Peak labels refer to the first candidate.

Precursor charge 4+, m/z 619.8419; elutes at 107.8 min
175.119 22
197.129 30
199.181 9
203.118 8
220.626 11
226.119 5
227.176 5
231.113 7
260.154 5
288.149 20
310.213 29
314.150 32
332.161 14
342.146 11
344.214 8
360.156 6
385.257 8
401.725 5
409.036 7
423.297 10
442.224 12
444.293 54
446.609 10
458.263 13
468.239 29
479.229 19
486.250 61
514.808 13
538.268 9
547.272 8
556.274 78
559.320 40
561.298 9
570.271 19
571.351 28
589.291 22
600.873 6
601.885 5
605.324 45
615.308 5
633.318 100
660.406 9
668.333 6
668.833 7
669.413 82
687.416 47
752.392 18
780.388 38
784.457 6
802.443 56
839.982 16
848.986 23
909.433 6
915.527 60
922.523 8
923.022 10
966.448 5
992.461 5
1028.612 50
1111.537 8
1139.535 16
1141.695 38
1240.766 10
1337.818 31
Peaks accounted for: y1 +R at 175.119; y4 +GIV at 444.293; y5 +D at 559.320; y6 +K at 687.416; y6 2+ at 344.214; y7 +D at 802.443; y7 2+ at 401.725; y8 +L at 915.527; y8 2+ at 458.263; y9 +L at 1028.612; y9 2+ at 514.808; y10 +L at 1141.695; y10 2+ at 571.351; y11 +V at 1240.766; y12 +P at 1337.818; y12 2+ at 669.413; y12 3+ at 446.609; y14 2+ +T(-18.01)F at 784.457; y15 2+ +E at 848.986; y16 2+ +F at 922.523; b2 +RM at 288.149; b4 +PT at 486.250; b5 +F at 633.318; b6 +F at 780.388; b7 +E at 909.433; b8 +T(-18.01) at 992.461; b9 +F at 1139.535; b9 2+ at 570.271; b11 2+ +PV at 668.333; y12-H2O 2+ at 660.406; y15-H2O 2+ at 839.982; b4-H2O at 468.239; b5-H2O at 615.308; a2 at 260.154; a5 at 605.324; a6 at 752.392; a9 at 1111.537; int PV at 197.129; int LL-CO at 199.181; int T(-18.01)F-CO at 203.118; int LL at 227.176; int T(-18.01)F at 231.113; int PVL at 310.213; int FET(-18.01)-H2O at 342.146; int FET(-18.01) at 360.156; int PVLL at 423.297; b11 2+ isotope at 668.833; y16 2+ isotope at 923.022
Matches: {"RMPTFFET(-18.01)FPVLLLDKDGIVR": "80%", "RMPTFFE(-18.01)TFPVLLLDKDGIVR": "10%"}
Protein: Photosystem II CP47 reaction center protein (psbB, P37255)
Position in protein: 358-378
Taxon: Chlamydomonas reinhardtii
Precursor neutral mass: 2475.338 Da

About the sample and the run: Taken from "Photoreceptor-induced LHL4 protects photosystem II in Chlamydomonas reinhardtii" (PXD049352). In terms of species, the sample is from Chlamydomonas reinhardtii. The sample was digested using trypsin. Spectra from Orbitrap Exploris 480.